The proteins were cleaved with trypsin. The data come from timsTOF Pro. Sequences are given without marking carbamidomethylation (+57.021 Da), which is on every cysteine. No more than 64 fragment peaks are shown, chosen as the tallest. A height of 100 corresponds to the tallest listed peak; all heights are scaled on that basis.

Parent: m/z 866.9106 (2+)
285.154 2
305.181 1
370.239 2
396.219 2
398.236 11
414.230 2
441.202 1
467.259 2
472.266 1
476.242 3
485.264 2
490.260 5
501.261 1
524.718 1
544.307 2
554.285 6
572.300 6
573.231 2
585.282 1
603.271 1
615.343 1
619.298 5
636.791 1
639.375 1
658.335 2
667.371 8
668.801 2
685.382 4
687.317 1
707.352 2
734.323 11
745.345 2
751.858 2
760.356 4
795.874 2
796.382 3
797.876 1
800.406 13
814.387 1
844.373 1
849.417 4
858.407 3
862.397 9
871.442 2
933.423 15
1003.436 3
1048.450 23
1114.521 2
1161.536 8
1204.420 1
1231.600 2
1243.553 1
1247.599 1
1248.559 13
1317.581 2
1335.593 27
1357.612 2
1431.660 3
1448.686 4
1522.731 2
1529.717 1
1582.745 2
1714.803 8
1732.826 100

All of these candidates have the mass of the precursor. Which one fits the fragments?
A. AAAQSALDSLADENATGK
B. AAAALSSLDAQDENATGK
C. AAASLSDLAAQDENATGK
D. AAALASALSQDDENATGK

B, that is, AAAALSSLDAQDENATGK.

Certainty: 99%
Marked peaks: b4 at 285.154; y3 at 305.181; a5 at 370.239; b5 at 398.236; b6-H2O at 467.259; b6 at 485.264; y5 at 490.260; y10(2+) at 524.718; a7 at 544.307; b7-H2O at 554.285; b7 at 572.300; y6 at 619.298; b8-H2O at 667.371; b8 at 685.382; y7 at 734.323; y15-NH3(2+) at 751.858; y15(2+) at 760.356; y16(2+) at 795.874; y16(2+)+i at 796.382; b9 at 800.406; y8-H2O at 844.373; prec-NH3(2+) at 858.407; y8 at 862.397; b10 at 871.442; y9 at 933.423; y10 at 1048.450; b12 at 1114.521; y11 at 1161.536; b13 at 1243.553; y12 at 1248.559; y13-H2O at 1317.581; y13 at 1335.593; b14 at 1357.612; y14-NH3 at 1431.660; y14 at 1448.686; b16 at 1529.717; prec at 1732.826